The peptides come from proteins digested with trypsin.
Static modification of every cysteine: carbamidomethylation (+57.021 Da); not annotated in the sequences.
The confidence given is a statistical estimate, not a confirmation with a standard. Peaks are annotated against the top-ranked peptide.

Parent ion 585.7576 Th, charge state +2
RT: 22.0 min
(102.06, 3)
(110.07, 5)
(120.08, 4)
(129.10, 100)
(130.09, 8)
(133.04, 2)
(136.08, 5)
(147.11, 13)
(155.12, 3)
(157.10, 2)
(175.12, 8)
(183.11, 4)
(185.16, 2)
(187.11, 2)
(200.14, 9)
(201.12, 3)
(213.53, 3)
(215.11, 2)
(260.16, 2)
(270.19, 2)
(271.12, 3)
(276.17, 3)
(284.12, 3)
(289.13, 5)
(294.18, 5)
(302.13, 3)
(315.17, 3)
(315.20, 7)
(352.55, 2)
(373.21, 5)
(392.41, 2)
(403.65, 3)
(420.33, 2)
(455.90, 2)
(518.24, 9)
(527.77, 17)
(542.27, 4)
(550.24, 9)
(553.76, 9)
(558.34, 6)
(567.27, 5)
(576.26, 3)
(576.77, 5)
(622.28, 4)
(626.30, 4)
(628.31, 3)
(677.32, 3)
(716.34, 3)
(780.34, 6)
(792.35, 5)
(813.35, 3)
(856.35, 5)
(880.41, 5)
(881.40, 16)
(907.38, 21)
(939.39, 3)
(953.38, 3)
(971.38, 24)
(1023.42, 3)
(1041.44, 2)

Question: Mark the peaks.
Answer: y(1) 147.11, y(2) 294.18, y(5) 626.30, y(7) 856.35, y(8) 971.38, y(9)^2 550.24, b(2) 200.14, b(3) 315.17, b(7)^2 403.65, y(1)-H2O 129.10, y(1)-NH3 130.09, y(6)-CH4SO 677.32, y(7)-CH4SO 792.35, y(8)-CH4SO 907.38, y(9)-CH4SO^2 518.24, b(2)-NH3 183.11, p-CH4SO^2 553.76, Imm-F 120.08

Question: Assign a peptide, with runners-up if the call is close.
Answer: AKDDDNM(ox)AFK
Certainty: 99%
Next best: none close